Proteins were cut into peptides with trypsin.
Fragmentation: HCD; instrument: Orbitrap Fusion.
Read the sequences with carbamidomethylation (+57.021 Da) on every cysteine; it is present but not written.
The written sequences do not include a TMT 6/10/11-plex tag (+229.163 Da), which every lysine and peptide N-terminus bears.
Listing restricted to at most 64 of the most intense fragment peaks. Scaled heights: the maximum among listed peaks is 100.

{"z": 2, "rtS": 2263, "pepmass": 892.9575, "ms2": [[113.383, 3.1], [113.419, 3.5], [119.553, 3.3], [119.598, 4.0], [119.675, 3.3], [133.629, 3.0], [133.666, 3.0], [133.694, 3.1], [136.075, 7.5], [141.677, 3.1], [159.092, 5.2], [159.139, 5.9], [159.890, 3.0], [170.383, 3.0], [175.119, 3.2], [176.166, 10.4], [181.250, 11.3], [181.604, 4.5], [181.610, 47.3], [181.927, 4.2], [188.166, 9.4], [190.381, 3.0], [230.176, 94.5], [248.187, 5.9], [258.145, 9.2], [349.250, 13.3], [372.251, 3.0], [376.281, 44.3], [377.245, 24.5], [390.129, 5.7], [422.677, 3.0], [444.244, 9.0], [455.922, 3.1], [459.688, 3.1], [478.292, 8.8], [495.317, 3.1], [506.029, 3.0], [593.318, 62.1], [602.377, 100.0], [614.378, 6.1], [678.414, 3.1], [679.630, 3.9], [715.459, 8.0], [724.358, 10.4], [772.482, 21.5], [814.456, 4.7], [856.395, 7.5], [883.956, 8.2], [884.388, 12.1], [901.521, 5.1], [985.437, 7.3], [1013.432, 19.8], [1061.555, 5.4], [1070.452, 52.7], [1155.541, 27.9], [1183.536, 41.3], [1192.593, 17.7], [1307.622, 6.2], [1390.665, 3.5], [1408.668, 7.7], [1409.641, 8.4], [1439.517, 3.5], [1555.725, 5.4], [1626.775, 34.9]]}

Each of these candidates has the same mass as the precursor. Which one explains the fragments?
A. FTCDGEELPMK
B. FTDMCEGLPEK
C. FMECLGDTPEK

B, FTDMCEGLPEK.

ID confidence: secure, 99%
Ion assignments:
602.377	y3
593.318	b3
1070.452	b7
376.281	y1
1183.536	b8
1155.541	a8
377.245	b1
772.482	y5
1013.432	b6
1192.593	y8
349.250	a1
884.388	b5
724.358	b4
478.292	b2
1409.641	b10
883.956	prec-18(2+)
715.459	y4
1408.668	y10
856.395	a5
985.437	a6
1307.622	y9
1061.555	y7
901.521	y6
1390.665	y10-18